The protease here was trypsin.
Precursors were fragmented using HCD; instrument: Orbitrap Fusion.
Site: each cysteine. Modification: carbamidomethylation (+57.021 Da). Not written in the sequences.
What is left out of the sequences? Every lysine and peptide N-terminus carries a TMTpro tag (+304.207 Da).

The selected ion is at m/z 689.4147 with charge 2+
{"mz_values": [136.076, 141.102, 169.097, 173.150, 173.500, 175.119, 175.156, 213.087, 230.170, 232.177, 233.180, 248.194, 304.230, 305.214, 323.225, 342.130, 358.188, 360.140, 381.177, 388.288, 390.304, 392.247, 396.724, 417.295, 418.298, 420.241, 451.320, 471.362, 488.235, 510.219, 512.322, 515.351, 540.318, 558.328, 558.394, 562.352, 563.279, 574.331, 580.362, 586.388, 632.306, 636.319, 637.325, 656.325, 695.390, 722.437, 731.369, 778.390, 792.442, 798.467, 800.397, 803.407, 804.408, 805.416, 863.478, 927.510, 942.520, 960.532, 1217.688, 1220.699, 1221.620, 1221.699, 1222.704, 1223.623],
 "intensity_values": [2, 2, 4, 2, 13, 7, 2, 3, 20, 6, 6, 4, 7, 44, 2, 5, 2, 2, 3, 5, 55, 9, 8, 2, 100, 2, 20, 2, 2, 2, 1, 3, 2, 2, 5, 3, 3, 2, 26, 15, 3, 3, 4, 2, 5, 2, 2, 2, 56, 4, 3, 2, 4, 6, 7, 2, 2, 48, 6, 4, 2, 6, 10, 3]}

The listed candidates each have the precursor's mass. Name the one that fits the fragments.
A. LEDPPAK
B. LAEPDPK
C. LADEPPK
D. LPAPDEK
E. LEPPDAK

D
Ion matches (b and y): 4 for A, 4 for B, 4 for C, 12 for D and 4 for E.

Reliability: 99%
What each peak is: int PA-CO 141.102, int PA 169.097, int PD 213.087, intact tag 305.214, int PDE 342.130, int PAPD 381.177, a1 390.304, y4++ 396.724, b1 418.298, y1 451.320, int PAPDE 510.219, b2 515.351, a3 558.394, y2-H2O 562.352, y2 580.362, b3 586.388, y3 695.390, y4 792.442, b5 798.467, y5 863.478, b6 927.510, y6-H2O 942.520, y6 960.532